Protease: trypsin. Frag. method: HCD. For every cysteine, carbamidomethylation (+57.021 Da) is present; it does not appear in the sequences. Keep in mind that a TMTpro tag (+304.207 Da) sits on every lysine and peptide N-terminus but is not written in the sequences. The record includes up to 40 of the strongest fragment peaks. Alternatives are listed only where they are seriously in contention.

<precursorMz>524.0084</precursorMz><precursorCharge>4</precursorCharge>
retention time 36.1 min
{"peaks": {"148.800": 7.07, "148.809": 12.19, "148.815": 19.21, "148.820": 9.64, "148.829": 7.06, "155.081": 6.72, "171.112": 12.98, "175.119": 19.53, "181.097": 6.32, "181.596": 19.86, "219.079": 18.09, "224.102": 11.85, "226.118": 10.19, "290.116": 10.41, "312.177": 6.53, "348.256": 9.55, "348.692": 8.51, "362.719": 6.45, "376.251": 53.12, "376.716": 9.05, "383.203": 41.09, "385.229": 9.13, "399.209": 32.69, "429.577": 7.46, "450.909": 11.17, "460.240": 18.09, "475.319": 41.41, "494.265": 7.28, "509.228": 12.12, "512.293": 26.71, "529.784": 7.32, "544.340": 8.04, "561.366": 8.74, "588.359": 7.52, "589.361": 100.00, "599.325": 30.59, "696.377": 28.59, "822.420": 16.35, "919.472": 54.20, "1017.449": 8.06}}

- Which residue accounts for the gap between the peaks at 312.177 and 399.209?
  gap=87.032; residue=serine (S); residue mass=87.032

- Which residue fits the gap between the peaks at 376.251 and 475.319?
  The match is valine (V): gap 99.068, residue mass 99.068.

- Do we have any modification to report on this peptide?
  Yes, specifically oxidation on M6 and phosphorylation on S11.

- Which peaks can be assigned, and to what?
  175.119 y1 +R | 312.177 y2 +H | 399.209 y3 +S | 512.293 y4 +L | 599.325 y5 +S | 696.377 y6 +P | 348.692 y6^2 | 1017.449 y9 +PGS[+79.9663] | 509.228 y9^2 | 376.251 b1 +A | 475.319 b2 +V | 589.361 b3 +N | 383.203 y7-98^2 | 822.420 y8-98 | 919.472 y9-98 | 460.240 y9-98^2 | 348.256 a1 | 561.366 a3 | 155.081 internal PG | 219.079 internal M[+15.9949]A | 226.118 internal APG | 290.116 internal M[+15.9949]AA

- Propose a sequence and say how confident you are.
  AVNPTM[+15.9949]AAPGS[+79.9663]PSLSHR - 0.99

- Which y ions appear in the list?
  y1, y2, y3, y4, y5, y6 and y9.